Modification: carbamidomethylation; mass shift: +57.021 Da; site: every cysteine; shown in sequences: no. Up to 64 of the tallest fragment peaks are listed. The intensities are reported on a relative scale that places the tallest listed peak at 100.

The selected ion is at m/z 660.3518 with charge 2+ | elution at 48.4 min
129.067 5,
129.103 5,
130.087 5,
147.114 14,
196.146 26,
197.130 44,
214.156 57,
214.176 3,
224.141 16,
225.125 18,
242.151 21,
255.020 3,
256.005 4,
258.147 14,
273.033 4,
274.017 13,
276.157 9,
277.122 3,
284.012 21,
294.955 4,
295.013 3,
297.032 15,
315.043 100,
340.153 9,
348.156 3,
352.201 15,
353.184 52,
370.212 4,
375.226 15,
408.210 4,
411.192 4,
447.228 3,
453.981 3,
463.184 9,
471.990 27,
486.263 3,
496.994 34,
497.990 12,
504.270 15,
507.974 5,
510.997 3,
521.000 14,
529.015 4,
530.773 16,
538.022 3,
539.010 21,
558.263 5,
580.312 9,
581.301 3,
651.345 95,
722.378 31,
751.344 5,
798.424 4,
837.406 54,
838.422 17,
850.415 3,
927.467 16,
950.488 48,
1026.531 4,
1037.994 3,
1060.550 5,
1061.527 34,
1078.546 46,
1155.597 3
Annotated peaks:
* 147.114 = y1 +K
* 276.157 = y2 +E
* 375.226 = y3 +V
* 504.270 = y4 +E
* 651.345 = y5 +F
* 722.378 = y6 +A
* 837.406 = y7 +D
* 950.488 = y8 +L
* 1078.546 = y9 +Q
* 242.151 = b2 +QL
* 370.212 = b3 +Q
* 129.103 = y1-H2O
* 130.087 = y1-NH3
* 258.147 = y2-H2O
* 486.263 = y4-H2O
* 1061.527 = y9-NH3
* 530.773 = y9-H2O²⁺
* 224.141 = b2-H2O
* 225.125 = b2-NH3
* 352.201 = b3-H2O
* 353.184 = b3-NH3
* 580.312 = b5-H2O
* 581.301 = b5-NH3
* 798.424 = b7-H2O
* 927.467 = b8-H2O
* 1026.531 = b9-H2O
* 214.156 = a2
* 277.122 = internal FE
* 348.156 = internal AFE
* 447.228 = internal LDAF
* 463.184 = internal DAFE
Sequences that fit:
  QLQLDAFEVEK | firm, 99%
PTMs: none; Elemental formula: C59H94N14O20; Calculated monoisotopic mass: 1318.6769 Da; Explained intensity: 60%; Species: Homo sapiens; Order taken from the database: Q1-L2

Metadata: The biological source of the sample is Homo sapiens. The technique used to fragment the peptides was HCD.